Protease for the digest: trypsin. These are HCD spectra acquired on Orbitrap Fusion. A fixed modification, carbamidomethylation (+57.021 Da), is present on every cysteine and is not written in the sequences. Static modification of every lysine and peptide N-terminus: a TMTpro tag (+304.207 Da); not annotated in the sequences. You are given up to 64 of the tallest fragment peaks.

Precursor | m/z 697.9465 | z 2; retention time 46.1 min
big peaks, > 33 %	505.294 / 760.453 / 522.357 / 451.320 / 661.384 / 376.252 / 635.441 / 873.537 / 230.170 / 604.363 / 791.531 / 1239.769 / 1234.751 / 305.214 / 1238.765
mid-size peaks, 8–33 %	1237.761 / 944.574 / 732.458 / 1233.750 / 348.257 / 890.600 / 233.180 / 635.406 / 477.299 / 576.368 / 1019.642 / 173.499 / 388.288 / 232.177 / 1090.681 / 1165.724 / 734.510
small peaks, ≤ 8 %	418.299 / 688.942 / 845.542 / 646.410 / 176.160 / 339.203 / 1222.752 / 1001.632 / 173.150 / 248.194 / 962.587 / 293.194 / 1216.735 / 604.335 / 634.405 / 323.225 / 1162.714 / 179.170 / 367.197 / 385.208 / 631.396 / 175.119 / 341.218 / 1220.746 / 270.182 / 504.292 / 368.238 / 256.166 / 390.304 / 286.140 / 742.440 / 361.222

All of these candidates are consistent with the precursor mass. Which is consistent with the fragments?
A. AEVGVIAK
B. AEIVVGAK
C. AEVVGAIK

AEVGVIAK, labeled A. Ion matches (b and y): 14 for A, 8 for B and 10 for C.

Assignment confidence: secure, 99%
Assigned peaks: int. VGV at 256.166 | int. GVI at 270.182 | int. EVG at 286.140 | tag ion at 305.214 | int. GVIA at 341.218 | a1 at 348.257 | b1 at 376.252 | int. EVGV at 385.208 | y1 at 451.320 | a2 at 477.299 | b2 at 505.294 | y2 at 522.357 | a3 at 576.368 | b3 at 604.363 | y3 at 635.441 | b4 at 661.384 | prec-H2O^2 at 688.942 | a5 at 732.458 | y4 at 734.510 | b5-H2O at 742.440 | b5 at 760.453 | y5 at 791.531 | a6 at 845.542 | b6 at 873.537 | y6 at 890.600 | b7 at 944.574 | y7-H2O at 1001.632 | y7 at 1019.642